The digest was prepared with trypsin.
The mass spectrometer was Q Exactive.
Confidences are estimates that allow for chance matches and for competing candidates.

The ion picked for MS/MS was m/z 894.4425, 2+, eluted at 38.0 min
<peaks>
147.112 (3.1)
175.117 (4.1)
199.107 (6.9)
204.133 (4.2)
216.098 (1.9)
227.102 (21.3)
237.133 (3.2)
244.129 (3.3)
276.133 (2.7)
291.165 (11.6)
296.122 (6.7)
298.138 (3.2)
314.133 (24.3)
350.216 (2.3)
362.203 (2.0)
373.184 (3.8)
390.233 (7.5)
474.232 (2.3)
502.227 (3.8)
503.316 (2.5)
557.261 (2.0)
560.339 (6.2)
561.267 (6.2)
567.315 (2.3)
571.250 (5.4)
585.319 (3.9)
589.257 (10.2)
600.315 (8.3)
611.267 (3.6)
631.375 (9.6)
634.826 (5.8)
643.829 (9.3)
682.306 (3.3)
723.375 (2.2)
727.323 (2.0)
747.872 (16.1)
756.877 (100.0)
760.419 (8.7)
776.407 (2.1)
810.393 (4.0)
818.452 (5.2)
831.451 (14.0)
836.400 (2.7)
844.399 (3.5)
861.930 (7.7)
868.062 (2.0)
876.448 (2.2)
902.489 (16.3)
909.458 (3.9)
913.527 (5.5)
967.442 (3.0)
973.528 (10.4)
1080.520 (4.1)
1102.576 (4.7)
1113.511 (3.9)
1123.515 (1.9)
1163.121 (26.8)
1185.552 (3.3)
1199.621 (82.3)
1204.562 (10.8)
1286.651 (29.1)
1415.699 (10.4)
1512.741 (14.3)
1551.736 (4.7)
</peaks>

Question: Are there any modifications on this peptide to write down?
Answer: None.

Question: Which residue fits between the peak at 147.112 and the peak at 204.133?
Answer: Spacing 57.021 -> glycine (G), residue mass 57.021.

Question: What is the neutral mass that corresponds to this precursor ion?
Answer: Using (m/z − 1.00728) × 2, the mass is 1786.870 Da.

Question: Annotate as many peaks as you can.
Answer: 147.112 y1 +K, 204.133 y2 +G, 291.165 y3 +S, 390.233 y4 +V, 503.316 y5 +L, 560.339 y6 +G, 631.375 y7 +A, 760.419 y8 +E, 831.451 y9 +A, 902.489 y10 +A, 973.528 y11 +A, 1102.576 y12 +E, 1199.621 y13 +P, 600.315 y13^2, 1286.651 y14 +S, 643.829 y14^2, 1415.699 y15 +E, 1512.741 y16 +P, 756.877 y16^2, 276.133 b3 +AGF, 373.184 b4 +P, 502.227 b5 +E, 589.257 b6 +S, 634.826 y14-H2O^2, 747.872 y16-H2O^2, 571.250 b6-H2O, 474.232 a5, 561.267 a6, 199.107 internal PE-CO, 227.102 internal PE, 244.129 internal VSG, 296.122 internal PES-H2O, 298.138 internal PEA, 314.133 internal PES, 611.267 internal PESPEA

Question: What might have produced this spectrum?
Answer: AGFPESPEAAAEAGLVSGK - high

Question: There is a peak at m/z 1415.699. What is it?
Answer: m/z: 1415.699 | Ion: y15 | Description: the last 15 residues (ESPEAAAEAGLVSGK), charge 1+